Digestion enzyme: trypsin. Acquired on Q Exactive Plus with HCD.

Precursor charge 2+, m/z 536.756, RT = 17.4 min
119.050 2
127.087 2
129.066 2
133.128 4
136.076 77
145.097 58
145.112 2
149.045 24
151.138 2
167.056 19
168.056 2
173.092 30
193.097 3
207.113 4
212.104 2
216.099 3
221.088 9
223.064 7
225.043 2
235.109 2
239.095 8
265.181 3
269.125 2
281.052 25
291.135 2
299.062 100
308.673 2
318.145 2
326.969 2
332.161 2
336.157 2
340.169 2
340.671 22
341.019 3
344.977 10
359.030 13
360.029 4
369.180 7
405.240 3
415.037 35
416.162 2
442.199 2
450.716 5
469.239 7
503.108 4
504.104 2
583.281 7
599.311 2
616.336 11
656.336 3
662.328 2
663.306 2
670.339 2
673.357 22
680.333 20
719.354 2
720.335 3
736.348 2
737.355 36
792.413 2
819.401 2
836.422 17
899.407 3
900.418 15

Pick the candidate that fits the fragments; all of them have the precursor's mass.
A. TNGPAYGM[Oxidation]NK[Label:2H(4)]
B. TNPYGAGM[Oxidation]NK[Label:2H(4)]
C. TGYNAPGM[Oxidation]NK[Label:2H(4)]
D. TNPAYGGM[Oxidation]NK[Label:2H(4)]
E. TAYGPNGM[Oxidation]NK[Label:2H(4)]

E, sequence TAYGPNGM[Oxidation]NK[Label:2H(4)]. Matched fragment ions of the b and y series: 4 for A, 4 for B, 3 for C, 4 for D and 12 for E.

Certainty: 99%
Matched peaks:
y1: 151.14
y2: 265.18
y4: 469.24
y5: 583.28
y6: 680.33
y6++: 340.67
y7: 737.36
y7++: 369.18
y8: 900.42
y8++: 450.72
b2: 173.09
b3: 336.16
y1-H2O: 133.13
y4-CH4SO: 405.24
y6-CH4SO: 616.34
y6-NH3: 663.31
y6-CH4SO++: 308.67
y6-NH3++: 332.16
y7-CH4SO: 673.36
y7-NH3: 720.34
y8-CH4SO: 836.42
y8-NH3++: 442.20
b3-H2O: 318.15
a2: 145.10
AY-CO internal: 207.11
PN internal: 212.10
AY internal: 235.11
GPN internal: 269.13
PNGM[Oxidation] internal: 416.16
Y immonium: 136.08